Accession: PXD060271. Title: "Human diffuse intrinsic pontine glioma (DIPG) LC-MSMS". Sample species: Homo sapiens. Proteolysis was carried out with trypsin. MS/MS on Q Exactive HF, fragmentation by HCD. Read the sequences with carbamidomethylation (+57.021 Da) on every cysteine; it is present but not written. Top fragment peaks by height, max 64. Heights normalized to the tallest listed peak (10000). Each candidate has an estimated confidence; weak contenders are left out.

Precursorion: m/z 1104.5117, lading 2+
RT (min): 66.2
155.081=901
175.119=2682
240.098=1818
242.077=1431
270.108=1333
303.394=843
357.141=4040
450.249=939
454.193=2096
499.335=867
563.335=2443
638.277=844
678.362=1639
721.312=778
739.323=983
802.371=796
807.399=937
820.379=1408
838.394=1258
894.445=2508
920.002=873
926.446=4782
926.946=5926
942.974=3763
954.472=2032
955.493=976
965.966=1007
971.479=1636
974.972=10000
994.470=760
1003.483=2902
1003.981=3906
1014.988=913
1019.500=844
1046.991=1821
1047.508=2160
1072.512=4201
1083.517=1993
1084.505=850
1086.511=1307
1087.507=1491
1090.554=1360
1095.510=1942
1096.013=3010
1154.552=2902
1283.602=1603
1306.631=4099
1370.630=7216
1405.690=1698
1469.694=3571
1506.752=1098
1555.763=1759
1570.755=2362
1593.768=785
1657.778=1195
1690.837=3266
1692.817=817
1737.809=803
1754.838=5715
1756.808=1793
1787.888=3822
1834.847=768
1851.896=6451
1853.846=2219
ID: DSGPPPSTVSEAEFEDIM[Oxidation]KR, very strong
Modified residues: oxidation on M18
Calculated mass: 2207.0052 Da
Error: +1.6 ppm
Bonds covered: 18 of 19
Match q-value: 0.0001
Species: Homo sapiens
Neutral mass: 2207.009 Da
Assignments: 175.119 [y1] | 450.249 [y3] | 563.335 [y4] | 678.362 [y5] | 807.399 [y6] | 954.472 [y7] | 1083.517 [y8] | 1154.552 [y9] | 1283.602 [y10] | 1370.630 [y11] | 1469.694 [y12] | 1570.755 [y13] | 1657.778 [y14] | 1754.838 [y15] | 1851.896 [y16] | 926.446 [y16++] | 974.972 [y17++] | 1003.483 [y18++] | 1046.991 [y19++] | 357.141 [b4] | 454.193 [b5] | 638.277 [b7] | 739.323 [b8] | 838.394 [b9] | 499.335 [y4-CH4SO] | 1090.554 [y9-CH4SO] | 1306.631 [y11-CH4SO] | 1405.690 [y12-CH4SO] | 1506.752 [y13-CH4SO] | 1690.837 [y15-CH4SO] | 1737.809 [y15-NH3] | 1787.888 [y16-CH4SO] | 1834.847 [y16-NH3] | 894.445 [y16-CH4SO++] | 942.974 [y17-CH4SO++] | 965.966 [y17-H2O++] | 971.479 [y18-CH4SO++] | 994.470 [y18-H2O++] | 242.077 [b3-H2O] | 721.312 [b8-H2O] | 820.379 [b9-H2O] | 1072.512 [parent-CH4SO++] | 1095.510 [parent-H2O++] | 155.081 [GP internal] | 926.946 [y16++ M+1] | 1003.981 [y18++ M+1] | 1096.013 [parent-H2O++ M+1]